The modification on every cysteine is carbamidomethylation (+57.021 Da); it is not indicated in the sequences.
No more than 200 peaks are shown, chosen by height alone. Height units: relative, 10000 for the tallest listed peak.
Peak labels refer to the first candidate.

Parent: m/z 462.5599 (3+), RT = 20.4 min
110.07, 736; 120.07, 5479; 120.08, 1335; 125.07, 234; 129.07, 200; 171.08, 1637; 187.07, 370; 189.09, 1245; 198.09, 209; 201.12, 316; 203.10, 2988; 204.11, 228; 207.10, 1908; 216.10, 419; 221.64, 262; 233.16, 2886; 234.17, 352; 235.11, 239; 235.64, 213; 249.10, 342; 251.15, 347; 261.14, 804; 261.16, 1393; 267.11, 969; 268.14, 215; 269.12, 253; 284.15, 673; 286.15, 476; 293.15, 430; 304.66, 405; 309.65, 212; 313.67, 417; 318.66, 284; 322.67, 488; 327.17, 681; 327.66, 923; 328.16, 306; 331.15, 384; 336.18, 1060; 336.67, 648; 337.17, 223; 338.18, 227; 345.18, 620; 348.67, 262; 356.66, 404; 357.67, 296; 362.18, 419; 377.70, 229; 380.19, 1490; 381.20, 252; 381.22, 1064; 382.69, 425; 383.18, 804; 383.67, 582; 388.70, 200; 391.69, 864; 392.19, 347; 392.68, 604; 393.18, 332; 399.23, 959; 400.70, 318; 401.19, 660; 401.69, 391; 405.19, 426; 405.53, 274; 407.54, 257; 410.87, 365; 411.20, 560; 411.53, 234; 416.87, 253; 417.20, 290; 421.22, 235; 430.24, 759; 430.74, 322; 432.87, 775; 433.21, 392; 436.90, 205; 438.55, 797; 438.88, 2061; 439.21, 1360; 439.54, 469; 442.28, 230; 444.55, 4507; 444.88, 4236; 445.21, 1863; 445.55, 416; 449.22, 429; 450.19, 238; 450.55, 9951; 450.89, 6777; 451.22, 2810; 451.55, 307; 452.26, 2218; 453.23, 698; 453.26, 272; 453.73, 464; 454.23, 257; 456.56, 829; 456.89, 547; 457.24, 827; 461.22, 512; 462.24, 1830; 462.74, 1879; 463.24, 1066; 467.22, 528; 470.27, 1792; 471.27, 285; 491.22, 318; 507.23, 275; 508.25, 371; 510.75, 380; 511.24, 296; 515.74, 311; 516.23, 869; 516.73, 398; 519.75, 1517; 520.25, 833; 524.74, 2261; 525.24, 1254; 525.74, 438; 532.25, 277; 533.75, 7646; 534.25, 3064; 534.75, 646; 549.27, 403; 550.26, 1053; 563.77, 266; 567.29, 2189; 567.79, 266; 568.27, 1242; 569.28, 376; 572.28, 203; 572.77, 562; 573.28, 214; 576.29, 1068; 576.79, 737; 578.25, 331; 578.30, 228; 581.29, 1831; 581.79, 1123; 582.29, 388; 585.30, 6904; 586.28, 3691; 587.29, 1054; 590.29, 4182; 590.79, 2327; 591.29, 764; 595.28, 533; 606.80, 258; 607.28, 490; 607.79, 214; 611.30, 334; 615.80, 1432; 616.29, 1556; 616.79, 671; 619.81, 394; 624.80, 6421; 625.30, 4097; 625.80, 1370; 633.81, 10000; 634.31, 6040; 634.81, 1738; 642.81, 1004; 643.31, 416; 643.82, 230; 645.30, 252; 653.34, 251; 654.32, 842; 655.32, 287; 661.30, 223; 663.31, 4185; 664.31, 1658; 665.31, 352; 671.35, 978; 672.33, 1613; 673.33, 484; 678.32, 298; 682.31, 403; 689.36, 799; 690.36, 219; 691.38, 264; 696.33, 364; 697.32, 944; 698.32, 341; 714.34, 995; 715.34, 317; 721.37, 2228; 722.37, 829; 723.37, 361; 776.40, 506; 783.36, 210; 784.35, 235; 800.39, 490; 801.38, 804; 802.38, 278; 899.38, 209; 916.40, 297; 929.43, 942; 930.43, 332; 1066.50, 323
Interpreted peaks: y1 = 120.07, y2 = 207.10, y4 = 457.24, y5 = 586.28, y6 = 714.34, y6²⁺ = 357.67, y7 = 801.38, y7²⁺ = 401.19, y8 = 916.40, b2 = 286.15, b3 = 399.23, b4 = 470.27, b4²⁺ = 235.64, b5 = 585.30, b5²⁺ = 293.15, b6 = 672.33, b6²⁺ = 336.67, b7 = 800.39, b7²⁺ = 400.70, b8 = 929.43, b9 = 1066.50, b9²⁺ = 533.75, b10²⁺ = 590.29, b11²⁺ = 633.81, y2-H2O = 189.09, y6-H2O = 696.33, y6-NH3 = 697.32, y6-H2O²⁺ = 348.67, y7-NH3 = 784.35, y7-NH3²⁺ = 392.68, y8-NH3 = 899.38, y8-NH3²⁺ = 450.19, y11-H2O²⁺ = 619.81, b2-H2O = 268.14, b2-NH3 = 269.12, b3-H2O = 381.22, b4-H2O = 452.26, b5-H2O = 567.29, b5-NH3 = 568.27, b5-H2O²⁺ = 284.15, b6-H2O = 654.32, b6-H2O²⁺ = 327.66, b7-NH3 = 783.36, b7-H2O²⁺ = 391.69, b7-NH3²⁺ = 392.19, b9-H2O²⁺ = 524.74, b10-H2O²⁺ = 581.29, b11-H2O²⁺ = 624.80, a4 = 442.28, parent-H2O³⁺ = 456.56, int AD = 187.07, int SQ-H2O = 198.09, int IS = 201.12, int SQ = 216.10, int EH-H2O = 249.10, int HI = 251.15, int EH = 267.11, int HIS = 338.18, int EHI-H2O = 362.18, int EHI = 380.19, int EHIS = 467.22, int QEHI = 508.25, Imm-H = 110.07, b6-H2O²⁺ isotope = 328.16, b6²⁺ isotope = 337.17, int EHI isotope = 381.20, y7-NH3²⁺ isotope = 393.18, y7²⁺ isotope = 401.69, b4-H2O isotope = 453.26, parent-H2O³⁺ isotope = 456.89, b4 isotope = 471.27, b9-H2O²⁺ isotope = 525.24, b9²⁺ isotope = 534.25, b9²⁺ 2nd isotope = 534.75, b5-NH3 isotope = 569.28, b10-H2O²⁺ isotope = 581.79, b10-H2O²⁺ 2nd isotope = 582.29, y5 isotope = 587.29, b10²⁺ isotope = 590.79, b10²⁺ 2nd isotope = 591.29, b11-H2O²⁺ isotope = 625.30, b11-H2O²⁺ 2nd isotope = 625.80, b11²⁺ isotope = 634.31, b11²⁺ 2nd isotope = 634.81, b6-H2O isotope = 655.32, b6 isotope = 673.33, y6-NH3 isotope = 698.32, y6 isotope = 715.34, y7 isotope = 802.38, b8 isotope = 930.43
Top candidate: ERIADSQEHIST, confident, 99%
Monoisotopic mass: 1384.6583 Da
Intensity explained: 53%
Bond coverage: 10 of 11
Precursor neutral mass: 1384.658 Da
Residues the ladder does not order: E1-R2

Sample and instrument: The sample: run type: standard. Ions fragmented via HCD. Origin: chemical peptide synthesis.